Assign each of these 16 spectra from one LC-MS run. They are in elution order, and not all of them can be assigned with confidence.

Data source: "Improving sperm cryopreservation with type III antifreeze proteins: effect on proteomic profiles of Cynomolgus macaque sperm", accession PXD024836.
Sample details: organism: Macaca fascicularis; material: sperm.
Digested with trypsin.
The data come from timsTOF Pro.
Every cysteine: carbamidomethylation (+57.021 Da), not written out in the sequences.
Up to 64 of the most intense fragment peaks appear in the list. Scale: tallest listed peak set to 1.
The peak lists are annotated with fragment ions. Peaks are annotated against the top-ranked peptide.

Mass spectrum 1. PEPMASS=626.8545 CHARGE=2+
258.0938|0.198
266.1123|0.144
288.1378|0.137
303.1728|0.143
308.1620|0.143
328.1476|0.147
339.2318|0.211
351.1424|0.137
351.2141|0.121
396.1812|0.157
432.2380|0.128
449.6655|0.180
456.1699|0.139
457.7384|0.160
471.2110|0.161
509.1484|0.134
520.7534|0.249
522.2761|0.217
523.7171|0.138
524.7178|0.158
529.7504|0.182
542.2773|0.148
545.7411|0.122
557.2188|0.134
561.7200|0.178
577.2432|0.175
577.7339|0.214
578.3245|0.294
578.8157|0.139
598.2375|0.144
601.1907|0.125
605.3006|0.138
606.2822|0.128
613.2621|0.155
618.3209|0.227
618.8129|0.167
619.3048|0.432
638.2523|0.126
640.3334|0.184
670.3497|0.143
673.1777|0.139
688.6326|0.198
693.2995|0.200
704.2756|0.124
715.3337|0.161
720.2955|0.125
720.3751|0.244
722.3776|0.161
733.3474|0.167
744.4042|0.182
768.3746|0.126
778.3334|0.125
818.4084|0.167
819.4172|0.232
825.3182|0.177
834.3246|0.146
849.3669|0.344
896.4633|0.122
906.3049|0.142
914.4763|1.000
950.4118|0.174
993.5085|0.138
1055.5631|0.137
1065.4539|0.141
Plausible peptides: no peptide assigned
Precursor neutral mass: 1251.694 Da

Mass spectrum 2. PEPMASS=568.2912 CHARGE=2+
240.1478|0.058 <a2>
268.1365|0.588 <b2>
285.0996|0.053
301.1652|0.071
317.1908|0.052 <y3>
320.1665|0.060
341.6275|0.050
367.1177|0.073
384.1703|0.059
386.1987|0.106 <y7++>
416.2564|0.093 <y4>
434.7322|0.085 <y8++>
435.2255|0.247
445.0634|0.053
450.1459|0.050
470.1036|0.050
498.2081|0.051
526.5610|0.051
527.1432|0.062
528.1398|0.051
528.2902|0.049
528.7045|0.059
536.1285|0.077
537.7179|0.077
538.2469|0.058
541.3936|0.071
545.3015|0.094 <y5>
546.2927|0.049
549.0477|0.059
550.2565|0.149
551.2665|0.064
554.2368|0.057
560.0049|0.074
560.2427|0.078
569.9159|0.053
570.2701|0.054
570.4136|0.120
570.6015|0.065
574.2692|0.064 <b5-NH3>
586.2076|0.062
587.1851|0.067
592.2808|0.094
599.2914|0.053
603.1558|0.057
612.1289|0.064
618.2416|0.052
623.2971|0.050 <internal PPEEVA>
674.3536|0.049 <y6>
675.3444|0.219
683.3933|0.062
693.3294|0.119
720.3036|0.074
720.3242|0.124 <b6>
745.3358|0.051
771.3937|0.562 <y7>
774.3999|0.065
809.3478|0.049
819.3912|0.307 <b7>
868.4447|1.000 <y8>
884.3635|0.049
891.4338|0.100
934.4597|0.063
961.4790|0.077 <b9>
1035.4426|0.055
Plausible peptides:
1) (-18.01)-ERPPEEVAAR [likely, 65%]
Precursor neutral mass: 1134.568 Da

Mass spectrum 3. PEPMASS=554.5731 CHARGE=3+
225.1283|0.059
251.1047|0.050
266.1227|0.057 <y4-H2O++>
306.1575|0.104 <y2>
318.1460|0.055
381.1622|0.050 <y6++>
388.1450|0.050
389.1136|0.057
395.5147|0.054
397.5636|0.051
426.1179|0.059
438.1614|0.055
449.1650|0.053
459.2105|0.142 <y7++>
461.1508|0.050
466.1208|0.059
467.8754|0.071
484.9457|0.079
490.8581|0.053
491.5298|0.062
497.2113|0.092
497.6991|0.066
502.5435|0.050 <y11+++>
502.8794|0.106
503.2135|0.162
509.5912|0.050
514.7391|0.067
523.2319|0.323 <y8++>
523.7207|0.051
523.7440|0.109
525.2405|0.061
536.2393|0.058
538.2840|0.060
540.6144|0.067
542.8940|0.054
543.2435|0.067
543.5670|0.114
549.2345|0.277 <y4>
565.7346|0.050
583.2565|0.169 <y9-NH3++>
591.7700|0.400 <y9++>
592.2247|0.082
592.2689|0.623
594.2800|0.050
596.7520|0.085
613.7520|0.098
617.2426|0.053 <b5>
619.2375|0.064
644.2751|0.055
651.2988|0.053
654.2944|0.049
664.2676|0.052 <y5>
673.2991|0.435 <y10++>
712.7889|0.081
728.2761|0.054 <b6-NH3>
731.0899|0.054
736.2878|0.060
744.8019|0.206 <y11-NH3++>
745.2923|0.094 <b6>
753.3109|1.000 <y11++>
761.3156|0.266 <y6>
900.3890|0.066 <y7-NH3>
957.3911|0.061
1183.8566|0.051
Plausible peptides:
1) GVCYHQRPDENMR [near certain, 99%]
Calculated mass: 1660.7198 Da | Explained intensity: 51% | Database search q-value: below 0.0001 | Precursor neutral mass: 1660.697 Da | Specificity: one end was not made by the enzyme

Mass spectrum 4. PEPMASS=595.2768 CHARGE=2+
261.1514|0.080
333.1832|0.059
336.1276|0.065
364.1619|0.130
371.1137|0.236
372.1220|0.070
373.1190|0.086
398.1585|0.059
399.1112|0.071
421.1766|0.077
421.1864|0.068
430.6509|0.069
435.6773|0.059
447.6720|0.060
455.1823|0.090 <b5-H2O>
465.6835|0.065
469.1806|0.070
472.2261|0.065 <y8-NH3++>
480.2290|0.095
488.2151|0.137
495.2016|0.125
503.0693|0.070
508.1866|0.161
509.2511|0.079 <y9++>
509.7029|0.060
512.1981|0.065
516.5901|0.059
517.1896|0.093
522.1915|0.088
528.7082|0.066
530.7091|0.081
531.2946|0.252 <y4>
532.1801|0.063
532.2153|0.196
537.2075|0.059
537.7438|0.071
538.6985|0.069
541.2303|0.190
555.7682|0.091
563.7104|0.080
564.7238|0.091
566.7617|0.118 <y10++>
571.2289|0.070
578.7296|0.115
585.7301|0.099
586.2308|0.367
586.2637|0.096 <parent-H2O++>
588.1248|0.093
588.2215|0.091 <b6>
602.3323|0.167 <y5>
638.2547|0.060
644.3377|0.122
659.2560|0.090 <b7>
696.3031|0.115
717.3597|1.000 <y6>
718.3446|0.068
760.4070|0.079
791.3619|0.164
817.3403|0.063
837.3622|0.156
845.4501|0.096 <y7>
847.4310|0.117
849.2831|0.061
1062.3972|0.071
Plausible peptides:
1) GDGDKDAWAVR [near certain, 99%]
Calculated mass: 1188.5523 Da | Explained intensity: 29% | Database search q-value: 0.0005 | Precursor neutral mass: 1188.539 Da | Specificity: one end was not made by the enzyme

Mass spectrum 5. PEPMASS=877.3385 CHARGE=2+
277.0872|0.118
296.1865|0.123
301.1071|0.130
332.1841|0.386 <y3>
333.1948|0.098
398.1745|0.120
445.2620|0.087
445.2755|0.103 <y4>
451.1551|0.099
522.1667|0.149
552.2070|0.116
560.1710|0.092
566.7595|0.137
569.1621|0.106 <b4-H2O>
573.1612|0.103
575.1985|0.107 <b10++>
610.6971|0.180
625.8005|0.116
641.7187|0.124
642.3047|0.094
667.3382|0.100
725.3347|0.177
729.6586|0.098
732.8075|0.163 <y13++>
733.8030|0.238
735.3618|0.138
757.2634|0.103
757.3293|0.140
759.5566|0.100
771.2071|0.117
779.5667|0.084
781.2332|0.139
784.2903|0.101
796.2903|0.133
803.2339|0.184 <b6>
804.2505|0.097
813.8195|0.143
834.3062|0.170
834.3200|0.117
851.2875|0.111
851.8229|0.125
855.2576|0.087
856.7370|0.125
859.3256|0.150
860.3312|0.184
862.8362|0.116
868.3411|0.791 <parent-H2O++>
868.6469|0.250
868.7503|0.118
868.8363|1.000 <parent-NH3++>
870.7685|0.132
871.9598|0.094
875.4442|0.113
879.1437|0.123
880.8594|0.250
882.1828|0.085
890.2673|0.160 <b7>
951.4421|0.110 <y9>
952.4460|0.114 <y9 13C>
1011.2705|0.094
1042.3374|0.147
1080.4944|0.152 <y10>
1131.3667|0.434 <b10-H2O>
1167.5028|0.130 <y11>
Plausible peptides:
1) ECCHSESSTACLNAK [likely, 75%]
Precursor neutral mass: 1752.662 Da

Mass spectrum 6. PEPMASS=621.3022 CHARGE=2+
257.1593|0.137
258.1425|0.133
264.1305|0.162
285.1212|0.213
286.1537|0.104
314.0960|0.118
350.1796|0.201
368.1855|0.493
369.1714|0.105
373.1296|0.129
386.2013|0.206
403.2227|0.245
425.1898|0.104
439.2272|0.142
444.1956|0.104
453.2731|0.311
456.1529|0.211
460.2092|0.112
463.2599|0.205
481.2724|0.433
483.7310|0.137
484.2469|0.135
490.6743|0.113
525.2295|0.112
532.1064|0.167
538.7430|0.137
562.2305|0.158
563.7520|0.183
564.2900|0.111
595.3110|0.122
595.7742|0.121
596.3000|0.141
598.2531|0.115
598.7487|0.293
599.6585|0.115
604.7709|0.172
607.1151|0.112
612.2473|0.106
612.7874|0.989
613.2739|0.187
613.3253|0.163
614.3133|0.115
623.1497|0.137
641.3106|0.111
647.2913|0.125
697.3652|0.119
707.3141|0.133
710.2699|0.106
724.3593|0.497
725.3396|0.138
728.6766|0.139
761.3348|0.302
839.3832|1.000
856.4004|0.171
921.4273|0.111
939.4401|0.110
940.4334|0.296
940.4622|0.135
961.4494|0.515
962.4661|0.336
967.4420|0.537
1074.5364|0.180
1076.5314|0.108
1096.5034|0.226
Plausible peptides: unidentified
Precursor neutral mass: 1240.590 Da

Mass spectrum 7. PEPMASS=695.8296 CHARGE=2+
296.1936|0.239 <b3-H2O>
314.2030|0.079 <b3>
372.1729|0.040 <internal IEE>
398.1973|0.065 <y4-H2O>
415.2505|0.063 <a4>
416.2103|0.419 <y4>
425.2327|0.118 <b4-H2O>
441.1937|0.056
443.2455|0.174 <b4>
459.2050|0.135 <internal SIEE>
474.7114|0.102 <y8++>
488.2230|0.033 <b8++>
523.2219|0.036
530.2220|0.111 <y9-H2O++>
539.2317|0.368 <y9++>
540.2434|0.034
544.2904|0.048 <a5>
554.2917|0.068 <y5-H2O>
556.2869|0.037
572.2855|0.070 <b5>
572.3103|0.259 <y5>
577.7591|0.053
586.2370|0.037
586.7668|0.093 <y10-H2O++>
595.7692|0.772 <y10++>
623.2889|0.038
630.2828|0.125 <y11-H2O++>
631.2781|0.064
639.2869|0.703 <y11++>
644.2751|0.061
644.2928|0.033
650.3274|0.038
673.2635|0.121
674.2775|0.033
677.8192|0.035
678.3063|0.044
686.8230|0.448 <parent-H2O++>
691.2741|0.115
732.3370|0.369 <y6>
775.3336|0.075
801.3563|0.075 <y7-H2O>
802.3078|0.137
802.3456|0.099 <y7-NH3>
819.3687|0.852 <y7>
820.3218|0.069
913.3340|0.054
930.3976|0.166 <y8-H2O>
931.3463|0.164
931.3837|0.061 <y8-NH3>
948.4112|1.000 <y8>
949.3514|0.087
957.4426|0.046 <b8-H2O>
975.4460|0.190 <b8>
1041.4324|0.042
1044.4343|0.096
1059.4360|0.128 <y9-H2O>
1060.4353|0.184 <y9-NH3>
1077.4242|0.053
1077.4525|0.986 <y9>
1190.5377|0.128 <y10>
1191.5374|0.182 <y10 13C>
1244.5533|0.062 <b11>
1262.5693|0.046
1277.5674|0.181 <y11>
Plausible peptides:
1) LSIEESCRPGDK [near certain, 99%]
Calculated mass: 1389.6558 Da | Explained intensity: 85% | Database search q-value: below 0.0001 | Precursor neutral mass: 1389.645 Da | Specificity: one end was not made by the enzyme

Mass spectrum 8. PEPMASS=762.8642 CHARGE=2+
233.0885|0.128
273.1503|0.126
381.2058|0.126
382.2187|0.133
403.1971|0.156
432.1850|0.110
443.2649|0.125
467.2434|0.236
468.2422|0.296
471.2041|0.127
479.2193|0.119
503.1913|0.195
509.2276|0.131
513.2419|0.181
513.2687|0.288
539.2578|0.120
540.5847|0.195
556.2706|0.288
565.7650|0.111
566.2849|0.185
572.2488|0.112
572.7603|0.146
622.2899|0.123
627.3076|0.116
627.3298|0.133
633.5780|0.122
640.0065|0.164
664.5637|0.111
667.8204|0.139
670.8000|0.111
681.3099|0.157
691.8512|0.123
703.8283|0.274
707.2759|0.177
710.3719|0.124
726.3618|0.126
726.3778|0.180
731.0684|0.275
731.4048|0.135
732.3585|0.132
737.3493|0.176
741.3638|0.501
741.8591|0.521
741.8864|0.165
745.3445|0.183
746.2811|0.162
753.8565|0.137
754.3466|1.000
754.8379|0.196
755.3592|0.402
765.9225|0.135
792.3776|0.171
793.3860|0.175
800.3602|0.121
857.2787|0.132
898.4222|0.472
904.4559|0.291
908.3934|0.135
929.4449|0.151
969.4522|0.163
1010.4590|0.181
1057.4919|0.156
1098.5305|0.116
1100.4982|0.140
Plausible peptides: unidentified
Precursor neutral mass: 1523.714 Da

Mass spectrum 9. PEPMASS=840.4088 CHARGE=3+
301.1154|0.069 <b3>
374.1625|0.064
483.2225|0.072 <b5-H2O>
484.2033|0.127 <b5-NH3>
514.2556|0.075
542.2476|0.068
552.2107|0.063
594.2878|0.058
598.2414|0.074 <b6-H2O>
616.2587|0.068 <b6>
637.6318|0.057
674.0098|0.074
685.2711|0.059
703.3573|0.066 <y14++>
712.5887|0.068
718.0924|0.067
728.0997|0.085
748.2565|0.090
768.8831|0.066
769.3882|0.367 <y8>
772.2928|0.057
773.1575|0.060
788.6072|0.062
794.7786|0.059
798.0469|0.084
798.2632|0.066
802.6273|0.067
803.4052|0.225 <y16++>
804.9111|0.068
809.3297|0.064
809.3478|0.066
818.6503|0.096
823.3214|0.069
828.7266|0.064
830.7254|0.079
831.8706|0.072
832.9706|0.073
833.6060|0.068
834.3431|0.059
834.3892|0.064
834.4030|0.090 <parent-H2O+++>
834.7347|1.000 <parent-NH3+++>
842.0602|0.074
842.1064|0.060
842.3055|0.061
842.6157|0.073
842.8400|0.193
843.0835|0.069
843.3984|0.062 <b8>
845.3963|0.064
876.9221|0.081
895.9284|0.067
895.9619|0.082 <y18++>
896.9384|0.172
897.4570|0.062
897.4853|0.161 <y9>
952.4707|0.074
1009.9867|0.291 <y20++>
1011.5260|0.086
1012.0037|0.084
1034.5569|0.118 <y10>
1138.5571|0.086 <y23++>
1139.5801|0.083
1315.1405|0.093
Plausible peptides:
1) QDGSLDLNAAESGVQHKPSAPQGGR [very likely, 90%]
Calculated mass: 2518.2160 Da | Explained intensity: 45% | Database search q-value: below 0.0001 | Precursor neutral mass: 2518.205 Da | Specificity: one end was not made by the enzyme

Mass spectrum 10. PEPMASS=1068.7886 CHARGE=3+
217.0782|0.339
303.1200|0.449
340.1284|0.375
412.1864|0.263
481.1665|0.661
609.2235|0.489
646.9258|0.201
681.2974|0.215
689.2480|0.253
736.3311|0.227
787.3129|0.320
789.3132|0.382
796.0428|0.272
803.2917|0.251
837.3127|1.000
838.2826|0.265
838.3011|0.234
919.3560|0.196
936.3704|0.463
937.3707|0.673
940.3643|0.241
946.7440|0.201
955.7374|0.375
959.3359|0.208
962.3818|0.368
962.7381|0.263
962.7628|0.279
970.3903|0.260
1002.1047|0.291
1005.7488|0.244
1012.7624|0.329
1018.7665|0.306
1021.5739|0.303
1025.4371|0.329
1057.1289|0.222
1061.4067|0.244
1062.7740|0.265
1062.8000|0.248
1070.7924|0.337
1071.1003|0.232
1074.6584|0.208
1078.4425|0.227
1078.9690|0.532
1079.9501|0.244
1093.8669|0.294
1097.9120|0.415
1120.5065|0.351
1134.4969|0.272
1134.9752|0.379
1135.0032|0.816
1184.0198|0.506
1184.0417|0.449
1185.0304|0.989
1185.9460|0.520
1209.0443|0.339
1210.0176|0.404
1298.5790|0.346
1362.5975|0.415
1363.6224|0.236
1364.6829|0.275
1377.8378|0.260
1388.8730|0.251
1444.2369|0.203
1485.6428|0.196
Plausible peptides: unidentified
Precursor neutral mass: 3203.344 Da

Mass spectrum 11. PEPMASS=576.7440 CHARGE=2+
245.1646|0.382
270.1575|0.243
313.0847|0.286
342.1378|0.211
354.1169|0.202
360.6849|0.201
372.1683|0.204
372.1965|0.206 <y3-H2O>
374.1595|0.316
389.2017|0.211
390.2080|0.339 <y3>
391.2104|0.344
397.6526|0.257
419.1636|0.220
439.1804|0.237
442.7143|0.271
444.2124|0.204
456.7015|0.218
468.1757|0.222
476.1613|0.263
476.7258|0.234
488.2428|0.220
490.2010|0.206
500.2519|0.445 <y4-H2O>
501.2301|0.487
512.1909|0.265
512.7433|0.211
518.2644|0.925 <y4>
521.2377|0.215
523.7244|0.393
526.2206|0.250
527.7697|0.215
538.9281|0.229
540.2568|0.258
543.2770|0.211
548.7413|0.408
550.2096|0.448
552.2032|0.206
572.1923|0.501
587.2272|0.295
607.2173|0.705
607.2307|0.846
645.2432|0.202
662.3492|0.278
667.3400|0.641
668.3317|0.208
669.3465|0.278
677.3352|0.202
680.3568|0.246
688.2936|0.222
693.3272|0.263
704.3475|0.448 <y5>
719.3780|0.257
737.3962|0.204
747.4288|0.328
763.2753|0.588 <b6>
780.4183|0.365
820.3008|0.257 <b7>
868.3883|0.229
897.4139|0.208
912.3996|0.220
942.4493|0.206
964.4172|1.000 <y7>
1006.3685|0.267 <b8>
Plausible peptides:
1) GMN(-17.03)YWQGWK [likely, 70%]
Precursor neutral mass: 1151.473 Da

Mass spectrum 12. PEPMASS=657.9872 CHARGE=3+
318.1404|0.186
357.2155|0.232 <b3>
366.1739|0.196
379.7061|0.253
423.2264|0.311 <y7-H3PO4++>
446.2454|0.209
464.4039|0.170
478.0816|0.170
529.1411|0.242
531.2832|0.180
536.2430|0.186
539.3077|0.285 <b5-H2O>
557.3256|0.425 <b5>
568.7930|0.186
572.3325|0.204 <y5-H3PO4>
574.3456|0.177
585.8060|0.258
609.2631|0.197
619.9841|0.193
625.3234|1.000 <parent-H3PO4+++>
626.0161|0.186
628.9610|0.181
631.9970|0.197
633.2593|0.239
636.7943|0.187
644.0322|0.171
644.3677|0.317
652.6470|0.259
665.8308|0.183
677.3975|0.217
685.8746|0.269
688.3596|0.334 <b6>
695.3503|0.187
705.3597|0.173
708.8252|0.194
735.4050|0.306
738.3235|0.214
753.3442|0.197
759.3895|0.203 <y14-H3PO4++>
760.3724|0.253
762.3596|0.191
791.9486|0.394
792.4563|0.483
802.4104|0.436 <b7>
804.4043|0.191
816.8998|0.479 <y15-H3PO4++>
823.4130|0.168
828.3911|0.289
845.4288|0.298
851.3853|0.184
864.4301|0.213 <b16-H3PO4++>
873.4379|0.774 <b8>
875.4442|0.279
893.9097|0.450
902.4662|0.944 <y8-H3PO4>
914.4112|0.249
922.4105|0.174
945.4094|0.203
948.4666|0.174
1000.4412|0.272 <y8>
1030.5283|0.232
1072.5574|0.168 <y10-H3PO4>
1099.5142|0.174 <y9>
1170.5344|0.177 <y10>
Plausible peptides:
1) KIDSLMNAVGCLKS(+79.97)EVK [very likely, 95%]
Calculated mass: 1970.9570 Da | Explained intensity: 38% | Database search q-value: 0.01 | Precursor neutral mass: 1970.940 Da

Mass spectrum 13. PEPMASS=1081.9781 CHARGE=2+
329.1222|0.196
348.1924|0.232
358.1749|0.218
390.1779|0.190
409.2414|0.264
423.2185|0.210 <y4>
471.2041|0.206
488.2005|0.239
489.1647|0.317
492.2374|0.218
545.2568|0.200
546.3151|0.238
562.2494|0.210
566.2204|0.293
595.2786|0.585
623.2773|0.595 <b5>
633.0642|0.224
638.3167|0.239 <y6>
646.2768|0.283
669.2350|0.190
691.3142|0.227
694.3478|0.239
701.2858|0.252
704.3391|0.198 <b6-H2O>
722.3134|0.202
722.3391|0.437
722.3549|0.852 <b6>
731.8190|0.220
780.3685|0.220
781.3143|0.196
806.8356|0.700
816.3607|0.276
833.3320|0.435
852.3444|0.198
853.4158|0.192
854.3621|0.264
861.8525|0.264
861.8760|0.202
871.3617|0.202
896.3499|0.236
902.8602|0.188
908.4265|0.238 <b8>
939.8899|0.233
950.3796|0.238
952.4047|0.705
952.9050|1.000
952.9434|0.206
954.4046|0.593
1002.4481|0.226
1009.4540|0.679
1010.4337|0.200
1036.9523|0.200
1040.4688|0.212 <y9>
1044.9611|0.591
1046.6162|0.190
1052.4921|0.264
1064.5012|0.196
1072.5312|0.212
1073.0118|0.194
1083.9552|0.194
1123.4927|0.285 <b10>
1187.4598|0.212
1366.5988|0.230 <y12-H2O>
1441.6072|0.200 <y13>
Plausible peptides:
1) IVCSYVGENTLCESQYLAG [very likely, 85%]
Calculated mass: 2161.9660 Da | Explained intensity: 17% | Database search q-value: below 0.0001 | Precursor neutral mass: 2161.942 Da | Specificity: one end was not made by the enzyme

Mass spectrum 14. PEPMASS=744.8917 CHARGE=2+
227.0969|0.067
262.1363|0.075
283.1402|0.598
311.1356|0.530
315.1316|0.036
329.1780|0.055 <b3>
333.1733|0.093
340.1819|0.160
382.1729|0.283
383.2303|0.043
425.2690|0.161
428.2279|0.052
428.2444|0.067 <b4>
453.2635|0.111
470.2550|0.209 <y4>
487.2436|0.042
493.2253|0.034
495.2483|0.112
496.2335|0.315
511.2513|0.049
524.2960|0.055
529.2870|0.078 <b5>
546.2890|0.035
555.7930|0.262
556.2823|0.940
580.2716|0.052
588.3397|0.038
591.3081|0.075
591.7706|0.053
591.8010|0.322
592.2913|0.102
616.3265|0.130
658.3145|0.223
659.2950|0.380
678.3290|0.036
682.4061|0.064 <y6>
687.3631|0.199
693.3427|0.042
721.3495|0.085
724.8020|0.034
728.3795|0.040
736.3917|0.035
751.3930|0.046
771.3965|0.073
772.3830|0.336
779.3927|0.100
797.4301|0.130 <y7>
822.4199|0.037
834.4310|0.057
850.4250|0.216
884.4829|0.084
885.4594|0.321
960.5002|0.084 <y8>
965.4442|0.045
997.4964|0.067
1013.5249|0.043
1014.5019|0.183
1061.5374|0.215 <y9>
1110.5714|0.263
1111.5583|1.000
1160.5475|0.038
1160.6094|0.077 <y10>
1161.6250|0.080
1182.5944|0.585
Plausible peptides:
1) NTLVTYDLVPEPK [very likely, 85%]
Calculated mass: 1487.7872 Da | Explained intensity: 9% | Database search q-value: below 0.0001 | Precursor neutral mass: 1487.769 Da | Specificity: one end was not made by the enzyme

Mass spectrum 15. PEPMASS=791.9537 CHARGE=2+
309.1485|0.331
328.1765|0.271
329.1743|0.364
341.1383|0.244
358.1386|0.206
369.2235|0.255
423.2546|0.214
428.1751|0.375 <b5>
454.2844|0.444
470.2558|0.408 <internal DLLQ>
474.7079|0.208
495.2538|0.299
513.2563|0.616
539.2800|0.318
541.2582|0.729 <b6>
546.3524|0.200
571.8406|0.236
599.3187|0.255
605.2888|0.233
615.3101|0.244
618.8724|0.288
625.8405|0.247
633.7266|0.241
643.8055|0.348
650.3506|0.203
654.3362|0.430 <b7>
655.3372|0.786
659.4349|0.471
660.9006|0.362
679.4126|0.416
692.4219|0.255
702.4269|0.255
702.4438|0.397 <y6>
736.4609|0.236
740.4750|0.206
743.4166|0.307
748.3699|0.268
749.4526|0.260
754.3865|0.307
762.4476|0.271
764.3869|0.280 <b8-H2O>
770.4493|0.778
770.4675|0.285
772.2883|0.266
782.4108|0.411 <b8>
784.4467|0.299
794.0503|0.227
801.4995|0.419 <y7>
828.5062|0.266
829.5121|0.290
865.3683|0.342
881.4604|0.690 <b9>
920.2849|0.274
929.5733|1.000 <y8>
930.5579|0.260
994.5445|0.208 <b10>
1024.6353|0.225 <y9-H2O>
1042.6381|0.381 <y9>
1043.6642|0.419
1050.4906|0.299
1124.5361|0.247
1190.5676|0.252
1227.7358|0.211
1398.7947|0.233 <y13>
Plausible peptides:
1) SPGADLLQVLTK(+43.01)AVK [long shot, 30%]
2) SPGADLLQVLTKAVK(+43.01) [long shot, 5%]
Precursor neutral mass: 1581.893 Da

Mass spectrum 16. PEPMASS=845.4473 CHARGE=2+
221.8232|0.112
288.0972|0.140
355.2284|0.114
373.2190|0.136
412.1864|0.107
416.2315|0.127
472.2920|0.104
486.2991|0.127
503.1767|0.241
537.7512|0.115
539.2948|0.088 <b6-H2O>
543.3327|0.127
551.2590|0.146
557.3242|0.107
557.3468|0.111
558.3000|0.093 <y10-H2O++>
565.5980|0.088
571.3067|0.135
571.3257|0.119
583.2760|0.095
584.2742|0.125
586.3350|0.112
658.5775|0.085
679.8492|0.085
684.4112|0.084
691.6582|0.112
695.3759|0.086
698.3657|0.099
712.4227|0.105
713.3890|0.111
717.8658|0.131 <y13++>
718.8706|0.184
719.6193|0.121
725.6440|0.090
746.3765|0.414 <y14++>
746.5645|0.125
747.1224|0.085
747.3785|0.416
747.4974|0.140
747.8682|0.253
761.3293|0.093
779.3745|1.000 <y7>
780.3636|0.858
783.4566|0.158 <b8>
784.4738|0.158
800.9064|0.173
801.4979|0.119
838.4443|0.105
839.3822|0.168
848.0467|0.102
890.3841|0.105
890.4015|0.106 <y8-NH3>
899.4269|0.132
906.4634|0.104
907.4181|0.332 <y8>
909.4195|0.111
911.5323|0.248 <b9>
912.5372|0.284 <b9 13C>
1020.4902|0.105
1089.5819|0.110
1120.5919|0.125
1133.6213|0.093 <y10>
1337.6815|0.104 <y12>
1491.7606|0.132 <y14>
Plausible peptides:
1) VVGPFGLLQPFADAMK [likely, 80%]
Precursor neutral mass: 1688.880 Da